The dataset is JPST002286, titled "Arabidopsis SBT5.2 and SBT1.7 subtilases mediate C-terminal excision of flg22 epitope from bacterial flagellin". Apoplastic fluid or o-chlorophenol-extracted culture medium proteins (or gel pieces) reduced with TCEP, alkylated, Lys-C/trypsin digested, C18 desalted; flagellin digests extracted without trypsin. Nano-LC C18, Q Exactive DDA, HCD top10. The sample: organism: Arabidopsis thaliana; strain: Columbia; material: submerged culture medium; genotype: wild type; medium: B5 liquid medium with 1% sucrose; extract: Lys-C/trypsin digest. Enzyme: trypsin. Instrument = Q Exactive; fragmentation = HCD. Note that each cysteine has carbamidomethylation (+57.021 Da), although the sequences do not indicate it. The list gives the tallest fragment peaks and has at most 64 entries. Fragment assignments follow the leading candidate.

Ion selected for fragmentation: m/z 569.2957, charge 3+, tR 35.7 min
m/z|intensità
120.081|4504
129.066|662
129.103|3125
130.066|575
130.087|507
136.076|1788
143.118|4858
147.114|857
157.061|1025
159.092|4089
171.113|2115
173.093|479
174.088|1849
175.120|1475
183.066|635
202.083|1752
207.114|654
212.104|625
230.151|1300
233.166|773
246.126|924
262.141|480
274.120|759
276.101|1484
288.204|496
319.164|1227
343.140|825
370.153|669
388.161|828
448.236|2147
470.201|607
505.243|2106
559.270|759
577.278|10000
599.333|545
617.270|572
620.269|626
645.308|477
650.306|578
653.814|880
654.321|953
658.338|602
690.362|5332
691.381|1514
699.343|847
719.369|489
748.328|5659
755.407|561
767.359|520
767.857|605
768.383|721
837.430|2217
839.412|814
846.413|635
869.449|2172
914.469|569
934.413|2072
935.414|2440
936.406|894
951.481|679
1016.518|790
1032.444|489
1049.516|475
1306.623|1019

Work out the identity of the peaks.
175.120 → y1 +R
288.204 → y2 +L
448.236 → y3 +C
577.278 → y4 +E
690.362 → y5 +I
837.430 → y6 +F
951.481 → y7 +N
1306.623 → y11
653.814 → y11^2
768.383 → y13^2 +TK
171.113 → b2 +AV
755.407 → b8
869.449 → b9 +N
1016.518 → b10 +F
559.270 → y4-H2O
645.308 → y11-NH3^2
143.118 → a2
174.088 → internal-NS-CO
202.083 → internal-NS
212.104 → internal-PN
230.151 → internal-TK
246.126 → internal-CL-CO
274.120 → internal-CL
470.201 → internal-PNSGN
617.270 → internal-PNSGNF
120.081 → Imm-F
654.321 → y11^2 iso1

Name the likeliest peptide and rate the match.
1. AVTKPNSGNFIECLR (0.99)